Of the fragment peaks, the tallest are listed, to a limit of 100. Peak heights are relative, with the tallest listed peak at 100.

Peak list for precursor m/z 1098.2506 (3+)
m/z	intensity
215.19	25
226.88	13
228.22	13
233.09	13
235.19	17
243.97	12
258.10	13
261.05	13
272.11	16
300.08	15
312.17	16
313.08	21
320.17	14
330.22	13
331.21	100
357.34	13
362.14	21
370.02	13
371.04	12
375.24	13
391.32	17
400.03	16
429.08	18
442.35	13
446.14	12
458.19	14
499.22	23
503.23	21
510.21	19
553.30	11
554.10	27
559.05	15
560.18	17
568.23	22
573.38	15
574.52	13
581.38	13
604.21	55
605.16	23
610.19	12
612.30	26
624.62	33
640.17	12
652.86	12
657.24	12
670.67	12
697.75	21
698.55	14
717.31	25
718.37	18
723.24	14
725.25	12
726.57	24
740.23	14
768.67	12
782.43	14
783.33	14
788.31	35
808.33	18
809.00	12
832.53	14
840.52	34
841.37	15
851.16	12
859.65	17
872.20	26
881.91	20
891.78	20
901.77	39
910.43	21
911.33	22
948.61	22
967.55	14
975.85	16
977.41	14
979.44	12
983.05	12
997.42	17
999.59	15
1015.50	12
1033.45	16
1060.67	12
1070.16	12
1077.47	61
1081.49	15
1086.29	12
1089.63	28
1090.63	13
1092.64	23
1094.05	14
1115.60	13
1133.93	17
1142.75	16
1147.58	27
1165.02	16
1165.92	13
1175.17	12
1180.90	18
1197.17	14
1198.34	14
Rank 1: DRNIIGLQSHLM(ox)GLDTLGLNDVLAITGDPSK - 99%
Modified residues: oxidation on M12 | Formula: C141H238N40O48S | Precursor error: +5.1 ppm | Explained intensity: 27% | Bond coverage: 15 of 30 | Source protein: Bifunctional homocysteine S-methyltransferase/5,10-methylenetetrahydrofolate reductase (yitJ, O06745) | Protein positions: 387-417 | Order not shown by the fragments: D1-R2, N3-I4, G6-L7, H10-L11, M12-D15, T16-N20, D21-L23, P29-K31
Assigned peaks:
272.11: b2
331.21: y3
446.14: y4
499.22: b4
503.23: y5
604.21: y6
605.16: y6 13C
612.30: b5
624.62: b11 2+
717.31: y7
782.43: b7
788.31: y8
840.52: b15 2+
910.43: b8
979.44: b9-H2O
997.42: b9
1089.63: b20 2+
1115.60: y11

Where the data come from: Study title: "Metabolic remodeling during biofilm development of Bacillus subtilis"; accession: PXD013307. The sample originates from Bacillus subtilis subsp. subtilis NCIB 3610 = ATCC 6051 = DSM 10. The sample: strain: NCIB 3610; material: pellicle biofilm cells; time: 28 h. The digesting enzyme was trypsin. Which fragmentation method? HCD. The fragment scans are low resolution (about ±0.5 m/z).